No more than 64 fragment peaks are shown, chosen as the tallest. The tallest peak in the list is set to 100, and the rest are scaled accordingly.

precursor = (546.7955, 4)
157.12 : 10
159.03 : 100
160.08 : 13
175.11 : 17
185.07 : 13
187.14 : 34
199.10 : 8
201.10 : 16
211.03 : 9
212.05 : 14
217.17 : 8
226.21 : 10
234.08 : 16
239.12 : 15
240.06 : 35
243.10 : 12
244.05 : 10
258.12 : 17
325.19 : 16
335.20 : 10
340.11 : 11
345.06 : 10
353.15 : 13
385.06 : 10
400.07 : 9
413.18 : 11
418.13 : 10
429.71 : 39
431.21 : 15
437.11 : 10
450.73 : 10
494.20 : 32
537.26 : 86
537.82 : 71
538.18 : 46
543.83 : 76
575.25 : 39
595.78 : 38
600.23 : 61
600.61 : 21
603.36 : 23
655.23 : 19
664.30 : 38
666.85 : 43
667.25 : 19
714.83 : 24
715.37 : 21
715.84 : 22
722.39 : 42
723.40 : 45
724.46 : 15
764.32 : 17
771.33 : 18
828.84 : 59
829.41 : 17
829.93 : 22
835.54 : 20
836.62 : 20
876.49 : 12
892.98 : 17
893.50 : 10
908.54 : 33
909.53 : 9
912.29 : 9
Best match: SVVNKDITQLVEVRPESDR
ID confidence: 0.99
PTMs: none; Precursor mass error: -0.8 ppm; Share of listed intensity explained: 41%; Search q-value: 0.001; Observed mass: 2183.153 Da
Assignments: 175.11 (y1 +R), 603.36 (y5), 494.20 (y8 2+ +EVR), 543.83 (y9 2+ +V), 600.23 (y10 2+ +L), 714.83 (y12 2+ +TQ), 771.33 (y13 2+ +I), 828.84 (y14 2+ +D), 892.98 (y15 2+ +K), 595.78 (y15 3+), 666.85 (y17 3+ +VN), 187.14 (b2 +SV), 157.12 (y1-H2O), 159.03 (a2), 258.12 (a3), 429.71 (y7 2+ or b8 2+), 664.30 (y11 2+ or b12 2+)

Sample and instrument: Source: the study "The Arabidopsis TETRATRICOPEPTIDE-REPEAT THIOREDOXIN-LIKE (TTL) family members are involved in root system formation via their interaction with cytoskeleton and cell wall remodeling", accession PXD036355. Sample: Arabidopsis thaliana. Digestion was done with trypsin. MS instrument: Orbitrap Fusion. Expect fragment mass errors of up to 0.5 m/z.